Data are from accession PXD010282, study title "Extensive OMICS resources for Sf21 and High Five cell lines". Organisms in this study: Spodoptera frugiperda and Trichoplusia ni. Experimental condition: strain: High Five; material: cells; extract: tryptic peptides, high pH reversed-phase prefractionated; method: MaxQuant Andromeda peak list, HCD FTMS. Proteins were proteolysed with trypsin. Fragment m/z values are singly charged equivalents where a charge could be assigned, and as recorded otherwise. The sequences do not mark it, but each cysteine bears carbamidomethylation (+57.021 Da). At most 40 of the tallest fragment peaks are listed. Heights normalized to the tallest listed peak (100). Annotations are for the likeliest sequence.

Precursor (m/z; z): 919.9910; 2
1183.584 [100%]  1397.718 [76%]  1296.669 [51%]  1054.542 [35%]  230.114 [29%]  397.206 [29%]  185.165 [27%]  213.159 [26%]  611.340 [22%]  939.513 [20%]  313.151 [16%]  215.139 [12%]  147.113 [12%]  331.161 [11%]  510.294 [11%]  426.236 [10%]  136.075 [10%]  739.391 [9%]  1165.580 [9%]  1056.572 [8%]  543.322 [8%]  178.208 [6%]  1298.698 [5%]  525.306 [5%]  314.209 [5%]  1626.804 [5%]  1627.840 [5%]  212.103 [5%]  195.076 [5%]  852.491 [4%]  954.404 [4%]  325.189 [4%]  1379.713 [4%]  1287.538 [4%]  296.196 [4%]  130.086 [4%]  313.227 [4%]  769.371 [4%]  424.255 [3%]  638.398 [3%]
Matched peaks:
147.113,y1 +K
397.206,y3 +SY
510.294,y4 +I
611.340,y5 +T
739.391,y6 +Q
852.491,y7 +L
939.513,y8 +S
1054.542,y9 +D
1183.584,y10 +E
1296.669,y11 +I
1397.718,y12 +T
1626.804,y14 +TQ
213.159,b2 +VL
314.209,b3 +T
130.086,y1-NH3
1165.580,y10-H2O
1379.713,y12-H2O
296.196,b3-H2O
424.255,b4-H2O
525.306,b5-H2O
185.165,a2
212.103,internal TQ-H2O
215.139,internal LT
230.114,internal TQ
313.151,internal TQT-H2O
331.161,internal TQT
136.075,immonium Y
ID: VLTQTIEDSLQTISYK
Assignment confidence: very high, 99%
Matched intensity: 89%; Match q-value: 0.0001; Source protein: Small subunit processome component 20 homolog (LOC113494703, A0A7E5VKX4); Position in protein: 270-285; Species: Trichoplusia ni; Neutral mass: 1837.967 Da; Order not fixed by the main ion series: V1-L2, S14-Y15